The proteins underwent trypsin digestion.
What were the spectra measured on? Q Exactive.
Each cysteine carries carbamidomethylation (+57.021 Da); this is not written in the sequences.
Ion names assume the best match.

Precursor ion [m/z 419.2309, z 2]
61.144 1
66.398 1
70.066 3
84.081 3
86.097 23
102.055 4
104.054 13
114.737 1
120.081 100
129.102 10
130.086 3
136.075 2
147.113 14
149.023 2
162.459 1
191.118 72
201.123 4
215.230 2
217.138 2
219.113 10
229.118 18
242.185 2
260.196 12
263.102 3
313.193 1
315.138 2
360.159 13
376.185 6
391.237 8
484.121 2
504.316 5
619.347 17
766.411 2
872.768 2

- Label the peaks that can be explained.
  147.11 y1 +K
260.20 y2 +L
391.24 y3 +M
504.32 y4 +L
619.35 y5 +D
766.41 y6 +F
219.11 b2 +AF
129.10 y1-H2O
130.09 y1-NH3
242.19 y2-H2O
191.12 a2
201.12 int. DL-CO
229.12 int. DL
263.10 int. FD
360.16 int. DLM
376.19 int. FDL
84.08 imm K-NH3
86.10 imm L/I
104.05 imm M
120.08 imm F

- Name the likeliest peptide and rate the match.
  AFDLMLK [0.99]

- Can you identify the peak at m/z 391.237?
  You are looking at y3 at m/z 391.237, which corresponds to the last 3 residues (MLK), charge 1+.

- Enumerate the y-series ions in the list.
  y1, y2, y3, y4, y5 and y6.